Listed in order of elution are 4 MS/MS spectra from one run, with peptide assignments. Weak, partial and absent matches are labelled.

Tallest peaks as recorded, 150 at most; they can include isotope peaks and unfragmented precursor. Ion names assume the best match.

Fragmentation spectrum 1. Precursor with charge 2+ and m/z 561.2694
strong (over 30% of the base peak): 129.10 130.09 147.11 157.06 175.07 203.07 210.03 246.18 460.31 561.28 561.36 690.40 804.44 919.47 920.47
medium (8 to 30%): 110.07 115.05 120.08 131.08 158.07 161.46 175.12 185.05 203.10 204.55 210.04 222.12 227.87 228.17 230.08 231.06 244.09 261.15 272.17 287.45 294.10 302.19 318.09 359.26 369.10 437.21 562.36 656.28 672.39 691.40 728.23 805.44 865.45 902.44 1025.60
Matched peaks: {"147.11": "y1", "246.18": "y2", "359.26": "y3", "460.31": "y4", "690.40": "y6", "804.44": "y7", "919.47": "y8", "203.07": "b2", "318.09": "b3", "129.10": "y1-18", "130.09": "y1-17", "228.17": "y2-18", "672.39": "y6-18", "902.44": "y8-17", "185.05": "b2-18", "175.07": "a2", "203.10": "int. TT", "230.08": "int. DN", "231.06": "int. DD", "244.09": "int. NE", "691.40": "y6 isotope", "805.44": "y7 isotope", "920.47": "y8 isotope"}
Rank 1: SDDNETTLVK
Estimated confidence: 99%

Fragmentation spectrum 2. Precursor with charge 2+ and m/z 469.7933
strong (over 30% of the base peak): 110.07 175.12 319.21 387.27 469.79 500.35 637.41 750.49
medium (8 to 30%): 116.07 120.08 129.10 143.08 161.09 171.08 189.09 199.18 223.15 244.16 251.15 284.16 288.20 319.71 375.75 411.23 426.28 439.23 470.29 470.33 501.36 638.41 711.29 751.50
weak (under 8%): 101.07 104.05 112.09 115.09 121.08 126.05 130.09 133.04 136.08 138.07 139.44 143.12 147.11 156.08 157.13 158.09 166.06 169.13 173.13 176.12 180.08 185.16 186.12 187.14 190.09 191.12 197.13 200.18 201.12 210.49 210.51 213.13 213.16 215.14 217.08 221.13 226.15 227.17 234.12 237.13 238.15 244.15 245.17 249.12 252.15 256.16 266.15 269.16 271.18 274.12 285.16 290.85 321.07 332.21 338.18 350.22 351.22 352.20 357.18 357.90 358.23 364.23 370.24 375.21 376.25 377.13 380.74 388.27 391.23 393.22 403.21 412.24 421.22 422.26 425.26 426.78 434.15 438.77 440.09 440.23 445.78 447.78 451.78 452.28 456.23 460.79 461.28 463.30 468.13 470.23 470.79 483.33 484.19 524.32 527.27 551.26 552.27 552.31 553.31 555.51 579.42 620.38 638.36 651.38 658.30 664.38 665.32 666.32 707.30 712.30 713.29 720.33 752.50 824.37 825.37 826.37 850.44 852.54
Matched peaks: {"175.12": "y1", "288.20": "y2", "500.35": "y4", "637.41": "y5", "319.21": "y5^2+", "201.12": "b2", "439.23": "b4", "651.38": "b6", "158.09": "y1-17", "271.18": "y2-17", "483.33": "y4-17", "620.38": "y5-17", "284.16": "b3-18", "421.22": "b4-18", "173.13": "a2", "411.23": "a4", "460.79": "parent-18^2+", "469.79": "parent^2+", "185.16": "int. VL-28", "199.18": "int. LL-28", "213.16": "int. VL", "227.17": "int. LL", "237.13": "int. HV", "338.18": "int. VTH", "350.22": "int. HVL", "463.30": "int. HVLL", "110.07": "H immonium", "112.09": "R-17 immonium", "176.12": "y1 isotope", "200.18": "int. LL-28 isotope", "285.16": "b3-18 isotope", "319.71": "y5^2+ isotope", "351.22": "int. HVL isotope", "412.24": "a4 isotope", "440.23": "b4 isotope", "461.28": "parent-18^2+ isotope", "470.29": "parent^2+ isotope", "470.79": "parent^2+ 2nd isotope", "501.36": "y4 isotope", "638.41": "y5 isotope"}
Rank 1: TVTHVLLR
Estimated confidence: 70%

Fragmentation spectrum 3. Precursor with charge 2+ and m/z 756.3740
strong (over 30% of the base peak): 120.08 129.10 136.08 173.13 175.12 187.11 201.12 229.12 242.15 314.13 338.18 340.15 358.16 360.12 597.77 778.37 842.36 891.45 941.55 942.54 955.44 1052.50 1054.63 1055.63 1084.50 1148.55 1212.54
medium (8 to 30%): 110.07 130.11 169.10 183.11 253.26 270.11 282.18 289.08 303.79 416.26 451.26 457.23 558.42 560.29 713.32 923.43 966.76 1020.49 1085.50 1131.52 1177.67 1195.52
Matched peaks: {"175.12": "y1", "338.18": "y2", "451.26": "y3", "713.32": "y5", "842.36": "y6", "955.44": "y7", "1084.50": "y8", "1212.54": "y9", "187.11": "b2", "778.37": "y6-64", "891.45": "y7-64", "1020.49": "y8-64", "1148.55": "y9-64", "1195.52": "y9-17", "597.77": "y9-18^2+", "169.10": "b2-18", "282.18": "b3-18", "136.08": "Y immonium", "1085.50": "y8 isotope"}
Rank 1: VSIQEIEM(+15.99)DIYR
Estimated confidence: 99%

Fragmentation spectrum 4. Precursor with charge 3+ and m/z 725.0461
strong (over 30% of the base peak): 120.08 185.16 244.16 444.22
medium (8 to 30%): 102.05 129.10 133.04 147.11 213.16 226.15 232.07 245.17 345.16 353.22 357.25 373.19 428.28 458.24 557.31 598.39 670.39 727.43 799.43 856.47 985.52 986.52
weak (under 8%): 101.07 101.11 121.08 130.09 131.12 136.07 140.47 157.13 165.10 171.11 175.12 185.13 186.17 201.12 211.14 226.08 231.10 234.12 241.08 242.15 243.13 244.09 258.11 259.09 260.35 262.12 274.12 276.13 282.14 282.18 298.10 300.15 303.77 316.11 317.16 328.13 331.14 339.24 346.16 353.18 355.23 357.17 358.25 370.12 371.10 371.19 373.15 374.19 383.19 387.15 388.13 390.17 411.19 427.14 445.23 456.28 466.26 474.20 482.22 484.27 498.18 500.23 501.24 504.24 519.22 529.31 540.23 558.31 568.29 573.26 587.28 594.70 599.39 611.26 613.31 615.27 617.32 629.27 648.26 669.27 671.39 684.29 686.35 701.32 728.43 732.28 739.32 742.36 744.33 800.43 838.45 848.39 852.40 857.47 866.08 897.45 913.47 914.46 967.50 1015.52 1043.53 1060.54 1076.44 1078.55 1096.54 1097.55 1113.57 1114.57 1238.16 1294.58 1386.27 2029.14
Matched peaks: {"147.11": "y1", "244.16": "y2", "357.25": "y3", "428.28": "y4", "598.39": "y6", "727.43": "y7", "856.47": "y8", "985.52": "y9", "1113.57": "y10", "213.16": "b2", "373.19": "b3", "444.22": "b4", "557.31": "b5", "670.39": "b6", "799.43": "b7", "913.47": "b8", "1060.54": "b9", "129.10": "y1-18", "130.09": "y1-17", "226.15": "y2-18", "339.24": "y3-18", "838.45": "y8-18", "967.50": "y9-18", "1096.54": "y10-17", "185.16": "a2", "529.31": "a5", "157.13": "int. AI-28", "171.11": "int. GI", "185.13": "int. AI", "211.14": "int. IP", "226.08": "int. EN-18", "231.10": "int. EE-28", "232.07": "int. C(+57.02)A", "234.12": "int. NF-28", "241.08": "int. EE-18", "242.15": "int. GIA", "243.13": "int. LE", "244.09": "int. EN", "258.11": "int. QE", "259.09": "int. EE", "262.12": "int. NF", "274.12": "int. IC(+57.02)", "276.13": "int. FQ", "282.14": "int. EGI-18", "282.18": "int. AIP", "298.10": "int. EEG-18", "300.15": "int. EGI", "316.11": "int. EEG", "345.16": "int. IC(+57.02)A", "355.23": "int. GIAI", "357.17": "int. LEN", "370.12": "int. EEE-18", "371.19": "int. EGIA", "387.15": "int. QEE", "388.13": "int. EEE", "390.17": "int. NFQ", "458.24": "int. IC(+57.02)AI", "504.24": "int. LENF", "519.22": "int. ENFQ", "101.07": "Q immonium", "101.11": "K immonium", "102.05": "E immonium", "120.08": "F immonium", "133.04": "C(cam) immonium", "121.08": "F immonium isotope", "186.17": "a2 isotope", "245.17": "y2 isotope", "346.16": "int. IC(+57.02)A isotope", "358.25": "y3 isotope", "374.19": "b3 isotope", "445.23": "b4 isotope", "558.31": "b5 isotope", "671.39": "b6 isotope", "728.43": "y7 isotope", "800.43": "b7 isotope", "857.47": "y8 isotope", "914.46": "b8 isotope", "986.52": "y9 isotope", "1114.57": "y10 isotope"}
Rank 1: VIC(+57.02)AILENFQEEEGIAIPK
Estimated confidence: 99%

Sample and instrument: Sample: Actinia fragacea. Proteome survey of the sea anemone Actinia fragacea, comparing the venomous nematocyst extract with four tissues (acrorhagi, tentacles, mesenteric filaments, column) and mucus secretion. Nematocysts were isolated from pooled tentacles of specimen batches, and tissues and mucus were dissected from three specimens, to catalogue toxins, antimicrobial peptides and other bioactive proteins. Conditions of this sample: extract: SDT buffer protein extract, trypsin digest. For digestion, trypsin was used. Spectra from Q Exactive HF.